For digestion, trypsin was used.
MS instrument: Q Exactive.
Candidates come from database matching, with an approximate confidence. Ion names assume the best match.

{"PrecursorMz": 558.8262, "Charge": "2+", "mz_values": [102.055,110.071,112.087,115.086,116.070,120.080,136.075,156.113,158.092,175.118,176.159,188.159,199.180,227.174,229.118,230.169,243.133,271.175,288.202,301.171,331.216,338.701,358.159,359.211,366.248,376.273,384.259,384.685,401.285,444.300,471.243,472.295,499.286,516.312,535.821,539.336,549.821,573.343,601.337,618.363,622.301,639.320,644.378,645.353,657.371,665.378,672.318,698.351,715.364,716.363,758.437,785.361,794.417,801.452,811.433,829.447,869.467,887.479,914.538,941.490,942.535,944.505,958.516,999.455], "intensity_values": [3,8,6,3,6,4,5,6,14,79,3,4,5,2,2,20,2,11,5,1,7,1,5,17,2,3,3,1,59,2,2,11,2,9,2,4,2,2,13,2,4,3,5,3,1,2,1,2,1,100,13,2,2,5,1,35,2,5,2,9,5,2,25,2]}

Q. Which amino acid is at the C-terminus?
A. It is arginine (R).

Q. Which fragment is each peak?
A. y1 at 175.12, y2 at 288.20, y3 at 401.29, y4 at 516.31, y5 at 645.35, y6 at 758.44, b1 at 359.21, b2 at 472.30, b3 at 601.34, b4 at 716.36, b5 at 829.45, b6 at 942.54, y1-NH3 at 158.09, y2-NH3 at 271.18, y3-NH3 at 384.26, y4-NH3 at 499.29, b4-H2O at 698.35, b5-H2O at 811.43, a1 at 331.22, a2 at 444.30, a3 at 573.34, a5 at 801.45, a6 at 914.54, p-H2O²⁺ at 549.82, internal-LL-CO at 199.18, internal-LL at 227.17, internal-DL at 229.12, internal-IE at 243.13, internal-IED at 358.16, internal-IEDL at 471.24, E immonium at 102.06, R-NH3 immonium at 112.09, whole tag at 230.17

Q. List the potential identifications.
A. (+229.16)-EIEDLLR, probability 99%

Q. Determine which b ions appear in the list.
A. b1, b2, b3, b4, b5 and b6.

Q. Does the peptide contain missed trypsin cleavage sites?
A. No.